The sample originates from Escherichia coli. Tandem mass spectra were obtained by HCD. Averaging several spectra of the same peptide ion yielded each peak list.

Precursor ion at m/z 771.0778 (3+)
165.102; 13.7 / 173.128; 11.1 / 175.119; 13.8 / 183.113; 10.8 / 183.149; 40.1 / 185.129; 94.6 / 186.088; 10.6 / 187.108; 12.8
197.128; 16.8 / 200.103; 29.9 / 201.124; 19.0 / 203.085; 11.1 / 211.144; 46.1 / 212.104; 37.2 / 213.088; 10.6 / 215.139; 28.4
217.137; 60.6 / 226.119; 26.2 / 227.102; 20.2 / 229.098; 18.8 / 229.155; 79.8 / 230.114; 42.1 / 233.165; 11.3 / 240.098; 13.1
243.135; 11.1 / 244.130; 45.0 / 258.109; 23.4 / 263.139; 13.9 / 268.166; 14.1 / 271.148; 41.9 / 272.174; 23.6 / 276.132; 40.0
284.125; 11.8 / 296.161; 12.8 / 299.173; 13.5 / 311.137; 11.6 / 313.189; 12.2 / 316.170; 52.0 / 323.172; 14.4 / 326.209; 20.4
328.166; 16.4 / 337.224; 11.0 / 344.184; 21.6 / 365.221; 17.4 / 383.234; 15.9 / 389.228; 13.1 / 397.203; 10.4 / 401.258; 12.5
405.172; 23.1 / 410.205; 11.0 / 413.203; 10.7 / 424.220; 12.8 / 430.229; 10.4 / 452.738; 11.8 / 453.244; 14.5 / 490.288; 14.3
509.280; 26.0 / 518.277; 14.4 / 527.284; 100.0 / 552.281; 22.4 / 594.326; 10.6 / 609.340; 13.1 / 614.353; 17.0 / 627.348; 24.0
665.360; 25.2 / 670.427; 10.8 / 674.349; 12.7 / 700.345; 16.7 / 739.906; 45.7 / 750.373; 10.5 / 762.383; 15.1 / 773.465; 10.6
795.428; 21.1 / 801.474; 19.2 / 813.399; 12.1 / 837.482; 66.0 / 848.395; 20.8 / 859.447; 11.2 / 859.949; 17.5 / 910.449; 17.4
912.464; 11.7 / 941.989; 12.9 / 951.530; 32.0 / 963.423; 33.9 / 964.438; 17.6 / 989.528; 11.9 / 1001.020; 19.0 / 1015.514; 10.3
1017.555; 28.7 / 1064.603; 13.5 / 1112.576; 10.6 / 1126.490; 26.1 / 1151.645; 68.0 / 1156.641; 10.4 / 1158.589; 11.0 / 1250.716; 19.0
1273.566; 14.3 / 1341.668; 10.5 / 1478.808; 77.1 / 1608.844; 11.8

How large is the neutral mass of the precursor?
2310.212 Da, obtained as 3 × (m/z − 1.00728).

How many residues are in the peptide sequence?
20 amino acid residues.

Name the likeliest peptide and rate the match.
IAMIFQEPMVSLNPLHTLEK
Estimated probability: 99%
Alternative assignments: none

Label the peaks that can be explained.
[(185.129, "b2"), (316.170, "b3"), (328.166, "int(PMV)"), (344.184, "int(TLE)"), (405.172, "int(FQE)"), (490.288, "y4"), (609.340, "y5-18"), (627.348, "y5"), (739.906, "y13^2+"), (795.428, "y14-18^2+"), (837.482, "y7"), (859.447, "y15-18^2+"), (859.949, "y15-17^2+"), (912.464, "b8-18"), (941.989, "y16^2+"), (951.530, "y8"), (989.528, "y17-18^2+"), (1064.603, "y9"), (1151.645, "y10"), (1250.716, "y11"), (1478.808, "y13")]

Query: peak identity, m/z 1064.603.
The signal at m/z 1064.603 is annotated y9: the last 9 residues (LNPLHTLEK), charge 1+.

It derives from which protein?
Uncharacterized ABC transporter ATP-binding protein YejF (yejF, P33916), residues 94 to 113.